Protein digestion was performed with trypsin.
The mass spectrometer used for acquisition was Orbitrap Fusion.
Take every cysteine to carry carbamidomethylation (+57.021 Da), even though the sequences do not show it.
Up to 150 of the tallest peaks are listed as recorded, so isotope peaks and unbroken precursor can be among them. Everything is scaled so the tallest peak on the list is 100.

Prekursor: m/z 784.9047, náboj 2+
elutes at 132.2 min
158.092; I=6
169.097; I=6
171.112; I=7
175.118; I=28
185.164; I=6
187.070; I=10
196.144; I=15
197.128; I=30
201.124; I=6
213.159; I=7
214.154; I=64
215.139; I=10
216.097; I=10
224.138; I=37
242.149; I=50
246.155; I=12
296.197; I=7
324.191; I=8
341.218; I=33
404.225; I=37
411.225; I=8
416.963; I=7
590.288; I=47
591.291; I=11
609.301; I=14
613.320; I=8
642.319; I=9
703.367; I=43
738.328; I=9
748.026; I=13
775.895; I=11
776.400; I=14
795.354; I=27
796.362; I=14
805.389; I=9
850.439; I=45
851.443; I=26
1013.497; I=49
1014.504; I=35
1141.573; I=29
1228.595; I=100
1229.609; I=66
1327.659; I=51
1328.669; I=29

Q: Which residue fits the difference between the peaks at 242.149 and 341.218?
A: Observed difference: 99.069. Matching residue: valine (V). Residue mass: 99.068.

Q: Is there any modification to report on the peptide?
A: The answer is no.

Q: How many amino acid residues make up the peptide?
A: Residues: 14.

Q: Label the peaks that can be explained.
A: y1 +R 175.118, y2 +A 246.155, y4 +SA 404.225, y6 +GE 590.288, y7 +L 703.367, y8 +F 850.439, y9 +Y 1013.497, y10 +Q 1141.573, y11 +S 1228.595, y12 +V 1327.659, b2 +QL 242.149, b3 +V 341.218, y1-NH3 158.092, b2-H2O 224.138, b3-NH3 324.191, b4-NH3 411.225, a2 214.154, precursor-H2O 2+ 775.895, precursor-NH3 2+ 776.400, LG internal 171.112, LV-CO internal 185.164, GE internal 187.070, LV internal 213.159, SQ internal 216.097, y6 isotope 591.291, y8 isotope 851.443, y9 isotope 1014.504, y11 isotope 1229.609, y12 isotope 1328.669

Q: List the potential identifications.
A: QLVSQYFLGESAAR, 99%

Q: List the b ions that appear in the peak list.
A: b2 and b3.